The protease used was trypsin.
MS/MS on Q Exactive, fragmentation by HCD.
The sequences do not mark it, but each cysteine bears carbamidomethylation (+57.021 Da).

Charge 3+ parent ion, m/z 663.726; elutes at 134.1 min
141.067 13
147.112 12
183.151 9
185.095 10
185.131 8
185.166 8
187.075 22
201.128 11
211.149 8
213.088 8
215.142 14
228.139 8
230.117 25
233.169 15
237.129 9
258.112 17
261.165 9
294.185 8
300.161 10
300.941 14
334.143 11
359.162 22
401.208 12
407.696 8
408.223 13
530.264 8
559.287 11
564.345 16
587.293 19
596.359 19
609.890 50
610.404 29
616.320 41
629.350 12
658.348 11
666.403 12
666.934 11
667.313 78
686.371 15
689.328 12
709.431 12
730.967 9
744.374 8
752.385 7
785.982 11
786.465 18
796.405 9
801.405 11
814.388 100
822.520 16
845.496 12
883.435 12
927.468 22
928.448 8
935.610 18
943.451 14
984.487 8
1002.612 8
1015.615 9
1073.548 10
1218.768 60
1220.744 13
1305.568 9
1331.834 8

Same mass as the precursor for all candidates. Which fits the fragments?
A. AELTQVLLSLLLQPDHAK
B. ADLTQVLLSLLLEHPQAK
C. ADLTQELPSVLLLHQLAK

The answer is C.

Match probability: 99%
Fragment matches: {"y1": 147.112, "b2": 187.075, "y2-NH3": 201.128, "b3": 300.161, "internal TQE": 359.162, "b4": 401.208, "y5": 596.359, "y11++": 609.890, "y6": 709.431, "y14-H2O++": 785.982, "y14-NH3++": 786.465, "y7": 822.520, "y15++": 845.496, "y8": 935.610, "y11": 1218.768, "y12": 1331.834}